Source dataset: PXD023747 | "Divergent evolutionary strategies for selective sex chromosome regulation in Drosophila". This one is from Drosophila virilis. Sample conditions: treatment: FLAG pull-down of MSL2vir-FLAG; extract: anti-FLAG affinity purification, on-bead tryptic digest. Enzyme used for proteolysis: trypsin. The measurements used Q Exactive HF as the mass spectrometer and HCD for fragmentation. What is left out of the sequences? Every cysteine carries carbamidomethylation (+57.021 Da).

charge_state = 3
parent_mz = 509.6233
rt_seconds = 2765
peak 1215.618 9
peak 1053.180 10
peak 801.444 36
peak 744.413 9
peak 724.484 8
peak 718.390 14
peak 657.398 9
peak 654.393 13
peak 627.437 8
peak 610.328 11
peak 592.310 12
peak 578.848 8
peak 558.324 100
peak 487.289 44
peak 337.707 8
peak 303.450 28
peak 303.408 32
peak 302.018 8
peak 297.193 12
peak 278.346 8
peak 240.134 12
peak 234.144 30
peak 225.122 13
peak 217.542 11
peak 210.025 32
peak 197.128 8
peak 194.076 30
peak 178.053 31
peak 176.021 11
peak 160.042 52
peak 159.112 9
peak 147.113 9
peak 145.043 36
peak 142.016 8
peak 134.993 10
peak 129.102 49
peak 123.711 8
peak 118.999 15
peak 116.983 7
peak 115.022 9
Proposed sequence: QLEKQVGSVAGPVSK 99%
Mods: none
Molecular formula: C66H115N19O22
Theoretical neutral mass: 1525.8464 Da
Bonds covered: 8 of 14
Protein match: SHSP domain-containing protein (Dvir\GJ13834, B4LGS8)
Residues: 51-65
Residues the ladder does not order: Q1-E3, K4-V6, G11-V13
Identified fragments:
129.10 → y1-H2O
147.11 → y1
225.12 → b2-NH3
234.14 → y2
487.29 → y5
558.32 → y6
578.85 → y12 2+
610.33 → b5-NH3
657.40 → y7
744.41 → y8
801.44 → y9